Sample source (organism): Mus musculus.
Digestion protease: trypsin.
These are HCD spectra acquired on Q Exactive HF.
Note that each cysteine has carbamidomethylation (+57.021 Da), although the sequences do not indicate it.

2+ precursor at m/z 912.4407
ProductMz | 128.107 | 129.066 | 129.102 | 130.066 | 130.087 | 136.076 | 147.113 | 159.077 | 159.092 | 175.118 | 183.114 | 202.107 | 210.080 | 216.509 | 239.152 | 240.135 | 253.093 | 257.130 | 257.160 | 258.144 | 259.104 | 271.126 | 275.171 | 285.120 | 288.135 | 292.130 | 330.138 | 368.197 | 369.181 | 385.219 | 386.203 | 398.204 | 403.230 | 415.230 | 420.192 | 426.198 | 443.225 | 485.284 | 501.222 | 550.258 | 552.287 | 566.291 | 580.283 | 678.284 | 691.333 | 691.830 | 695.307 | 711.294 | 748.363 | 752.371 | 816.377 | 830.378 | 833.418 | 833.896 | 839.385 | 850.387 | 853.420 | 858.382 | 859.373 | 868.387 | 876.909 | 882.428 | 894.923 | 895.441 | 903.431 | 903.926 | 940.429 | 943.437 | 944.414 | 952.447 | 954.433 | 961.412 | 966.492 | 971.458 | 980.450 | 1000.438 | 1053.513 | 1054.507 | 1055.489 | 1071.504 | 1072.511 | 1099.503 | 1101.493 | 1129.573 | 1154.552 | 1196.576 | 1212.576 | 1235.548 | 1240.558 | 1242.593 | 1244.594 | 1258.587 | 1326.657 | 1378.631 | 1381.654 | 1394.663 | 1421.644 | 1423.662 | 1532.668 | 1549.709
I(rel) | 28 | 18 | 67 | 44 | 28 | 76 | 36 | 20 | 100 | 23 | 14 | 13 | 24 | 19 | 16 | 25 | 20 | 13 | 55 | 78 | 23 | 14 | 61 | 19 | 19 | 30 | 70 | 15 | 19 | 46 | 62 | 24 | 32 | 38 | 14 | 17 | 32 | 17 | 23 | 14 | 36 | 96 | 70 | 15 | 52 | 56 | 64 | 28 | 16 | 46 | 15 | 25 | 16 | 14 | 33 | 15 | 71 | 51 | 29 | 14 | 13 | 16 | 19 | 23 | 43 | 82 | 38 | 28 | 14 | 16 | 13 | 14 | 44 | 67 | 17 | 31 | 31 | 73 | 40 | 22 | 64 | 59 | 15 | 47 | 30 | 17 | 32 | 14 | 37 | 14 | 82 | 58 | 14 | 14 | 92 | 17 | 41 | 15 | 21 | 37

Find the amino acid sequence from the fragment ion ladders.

A neutral mass of 1822.867 Da follows from the precursor at m/z 912.4407 with charge 2+.

Stepping through the y ions from the C-terminus, beginning from water plus a proton (19.018):
y1 147.113: +128.095 = K
y2 275.171: +128.058 = Q
y3 403.230: +128.059 = Q
y4 566.291: +163.061 = Y
y5 752.371: +186.080 = W
y6 853.420: +101.049 = T
y7 966.492: +113.072 = L/I
y8 1129.573: +163.081 = Y
y9 1244.594: +115.021 = possibly D
y10 1381.654: +137.060 = H
From the final y ion to the full peptide (MH+): 442.22 = an open gap

b series, N-terminal end first, starting from the mass of a proton (1.007):
b2 159.077: +158.070 = possibly A + S, or G + T
b4 330.138: +171.061 = possibly G + N
b5 443.225: +113.087 = L/I
b6 580.283: +137.058 = H
b7 695.307: +115.024 = possibly D
b8 858.382: +163.075 = Y
b9 971.458: +113.076 = L/I
b10 1072.511: +101.053 = T
b11 1258.587: +186.076 = W
b12 1421.644: +163.057 = Y
b13 1549.709: +128.065 = Q
Final b -> MH+ less water: 256.15 = possibly K + Q

Result: [158.070 Da][171.061 Da]LH[115.024 Da]YLTWYQQK, incomplete where a mass is shown. Mass does not tell L from I, so L stands for either.

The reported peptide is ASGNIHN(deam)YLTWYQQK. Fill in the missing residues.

Gap 158.070 -> AS (158.069)
Gap 171.061 -> GN (171.064)
Gap 115.024 -> N(deam) (115.027)
Peptide mass: 1822.864 Da (calculated).

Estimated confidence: confident
Fragment assignments:
  159.092 imm W
  566.291 y4
  1381.654 y10
  1244.594 y9
  903.926 precursor-NH3 2+
  258.144 y2-NH3
  136.076 imm Y
  1054.507 b10-H2O
  853.420 y6
  580.283 b6
  330.138 b4
  971.458 b9
  129.102 y1-H2O
  695.307 b7
  1072.511 b10
  386.203 y3-NH3
  275.171 y2
  1258.587 b11
  691.830 y10 2+ iso1
  257.160 y2-H2O
  691.333 y10 2+
  858.382 b8
  1129.573 y8
  385.219 y3-H2O
  752.371 y5
  966.492 y7
  903.431 precursor-H2O 2+
  1421.644 b12
  1055.489 b10-NH3
  415.230 a5
  1549.709 b13
  552.287 a6
  147.113 y1
  839.385 b14 2+
  443.225 b5
  403.230 y3
  292.130 int. YQ
  130.087 y1-NH3
  830.378 b14-H2O 2+
  259.104 int. SGN
  1532.668 b13-NH3
  253.093 int. HN(deam)
  159.077 b2
  288.135 int. TW
  426.198 b5-NH3
  678.284 b7-NH3
  876.909 y14 2+
  954.433 b9-NH3